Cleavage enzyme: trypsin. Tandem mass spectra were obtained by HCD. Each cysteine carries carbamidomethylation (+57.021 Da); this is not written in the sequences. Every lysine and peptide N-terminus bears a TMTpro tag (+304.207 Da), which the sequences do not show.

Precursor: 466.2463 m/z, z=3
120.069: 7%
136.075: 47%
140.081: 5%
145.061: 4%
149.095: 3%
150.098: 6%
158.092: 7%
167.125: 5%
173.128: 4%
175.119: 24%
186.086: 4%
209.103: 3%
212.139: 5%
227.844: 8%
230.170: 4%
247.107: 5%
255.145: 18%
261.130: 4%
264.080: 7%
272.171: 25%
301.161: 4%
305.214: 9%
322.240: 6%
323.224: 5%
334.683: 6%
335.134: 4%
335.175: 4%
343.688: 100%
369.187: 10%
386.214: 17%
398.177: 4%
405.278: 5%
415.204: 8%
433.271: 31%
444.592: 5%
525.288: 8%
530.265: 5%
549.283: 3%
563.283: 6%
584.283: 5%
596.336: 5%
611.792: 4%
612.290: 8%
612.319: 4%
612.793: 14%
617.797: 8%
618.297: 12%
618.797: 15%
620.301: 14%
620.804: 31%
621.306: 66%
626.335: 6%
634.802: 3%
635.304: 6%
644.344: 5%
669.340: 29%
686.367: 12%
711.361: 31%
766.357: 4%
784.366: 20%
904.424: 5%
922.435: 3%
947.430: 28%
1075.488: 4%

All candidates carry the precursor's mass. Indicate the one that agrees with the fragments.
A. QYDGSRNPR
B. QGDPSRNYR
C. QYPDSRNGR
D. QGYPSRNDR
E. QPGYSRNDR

It's A: QYDGSRNPR. b and y ion matches: 9 for A, 2 for B, 3 for C, 2 for D and 2 for E.

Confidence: 0.99
Peak identities: 136.08 (imm Y); 145.06 (internal GS); 158.09 (y1-NH3); 175.12 (y1); 255.15 (y2-NH3); 272.17 (y2); 301.16 (internal GSR); 305.21 (intact tag); 334.68 (y6-H2O^2); 335.18 (y6-NH3^2); 343.69 (y6^2); 369.19 (y3-NH3); 386.21 (y3); 405.28 (a1); 415.20 (internal GSRN); 433.27 (b1); 525.29 (y4-NH3); 563.28 (b7^2); 596.34 (b2); 612.32 (y5-NH3); 669.34 (y6-NH3); 686.37 (y6); 711.36 (b3); 784.37 (y7-NH3); 947.43 (y8-NH3)